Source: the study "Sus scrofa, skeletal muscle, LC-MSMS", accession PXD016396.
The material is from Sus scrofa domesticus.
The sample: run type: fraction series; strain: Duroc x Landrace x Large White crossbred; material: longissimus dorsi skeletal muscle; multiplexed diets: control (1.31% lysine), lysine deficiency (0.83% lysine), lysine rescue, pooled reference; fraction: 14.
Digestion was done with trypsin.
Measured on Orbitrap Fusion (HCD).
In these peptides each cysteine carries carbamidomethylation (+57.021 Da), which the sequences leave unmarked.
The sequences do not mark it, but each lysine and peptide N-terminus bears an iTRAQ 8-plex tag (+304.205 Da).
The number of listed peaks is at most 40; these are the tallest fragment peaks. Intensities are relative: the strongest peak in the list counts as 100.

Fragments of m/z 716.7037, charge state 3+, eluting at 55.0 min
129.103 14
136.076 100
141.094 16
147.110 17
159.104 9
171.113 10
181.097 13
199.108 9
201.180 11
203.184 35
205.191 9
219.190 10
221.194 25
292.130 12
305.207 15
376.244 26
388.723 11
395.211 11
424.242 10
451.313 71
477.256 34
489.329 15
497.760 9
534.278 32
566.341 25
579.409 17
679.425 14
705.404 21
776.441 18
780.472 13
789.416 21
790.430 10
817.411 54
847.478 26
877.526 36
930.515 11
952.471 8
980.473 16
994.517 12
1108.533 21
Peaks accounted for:
immonium Y: 136.076
int. PT-CO: 171.113
int. PT-H2O: 181.097
int. PT: 199.108
int. YQ: 292.130
y1: 451.313
b2: 477.256
b3: 534.278
y2: 566.341
y3: 679.425
y4: 780.472
a5: 789.416
b5: 817.411
y5: 877.526
a6: 952.471
b6: 980.473
b7: 1108.533
Possible identities:
#1 GDGPWYQYPTIDK: 0.99
Modifications: only the fixed ones
Elemental formula: C86[13C]14H146N22[15N]2O28
Calculated mass: 2147.1149 Da
Mass error: -11.9 ppm
Matched intensity: 58%
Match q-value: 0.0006
Protein match: NADH dehydrogenase [ubiquinone] 1 beta subcomplex subunit 5, mitochondrial (NDUFB5, A0A8D0U647)
Taxon: Sus scrofa
Stretches of unproven order: G1-D2, P4-W5